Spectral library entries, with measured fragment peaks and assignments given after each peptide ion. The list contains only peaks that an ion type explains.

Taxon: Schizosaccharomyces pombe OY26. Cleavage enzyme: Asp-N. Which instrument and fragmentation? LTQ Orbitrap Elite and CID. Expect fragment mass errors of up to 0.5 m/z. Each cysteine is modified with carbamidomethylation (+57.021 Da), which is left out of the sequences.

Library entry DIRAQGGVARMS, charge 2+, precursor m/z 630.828
(516.9 316) (y(10)++)
(556.4 345) (a(5)+)
(564.7 920) (y(11)-H2O++ or y(11)-NH3++)
(573.5 9999) (y(11)++)
(677.4 363) (y(7)+)
(797.5 201) (b(8)+)
(805.4 215) (y(8)+)
(876.5 542) (y(9)+)
(877.5 188) (y(9)+ M+1)
Est. probability: 0.99

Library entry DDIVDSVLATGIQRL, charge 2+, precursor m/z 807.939
(344.2 951) (b(3)+)
(416.2 2307) (y(3)+)
(443.4 966) (b(4)+)
(529.3 2778) (y(4)+)
(586.4 9999) (y(5)+)
(587.4 2359) (y(5)+ M+1)
(645.3 1669) (b(6)+)
(687.4 9413) (y(6)+)
(688.5 1898) (y(6)+ M+1)
(726.4 4016) (b(7)-H2O+)
(727.5 1617) (b(7)-H2O+ M+1)
(744.4 2683) (b(7)+)
(758.5 7485) (y(7)+)
(759.5 2098) (y(7)+ M+1)
(839.5 1450) (b(8)-H2O+)
(857.4 6186) (b(8)+)
(858.4 1672) (b(8)+ M+1)
(871.6 8383) (y(8)+)
(910.6 1871) (b(9)-H2O+)
(928.5 2802) (b(9)+)
(929.6 1910) (b(9)+ M+1)
(970.5 1363) (y(9)+)
(1011.5 1950) (b(10)-H2O+)
(1029.5 4043) (b(10)+)
(1030.7 1492) (b(10)+ M+1)
(1068.6 1792) (b(11)-H2O+)
(1172.7 1965) (y(11)+)
(1181.7 1261) (b(12)-H2O+)
(1199.7 2065) (b(12)+)
(1327.7 1133) (b(13)+)
Est. probability: 0.99

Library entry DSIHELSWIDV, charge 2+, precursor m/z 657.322
(233.0 2545) (y(2)+)
(346.1 2064) (y(3)+)
(484.7 2234) (b(8)++)
(532.2 1975) (y(4)+)
(541.4 4247) (b(9)++)
(598.9 7847) (b(10)++)
(619.3 1722) (y(5)+)
(695.4 5216) (b(6)+)
(696.4 1100) (b(6)+ M+1)
(714.4 879) (y(6)-H2O+)
(782.3 2986) (b(7)+)
(783.4 1330) (b(7)+ M+1)
(950.4 3931) (b(8)-H2O+)
(951.4 1132) (b(8)-H2O+ M+1)
(968.4 6459) (b(8)+)
(969.4 1660) (b(8)+ M+1)
(1081.5 9999) (b(9)+)
(1082.5 2878) (b(9)+ M+1)
(1196.6 1124) (b(10)+)
Est. probability: 0.99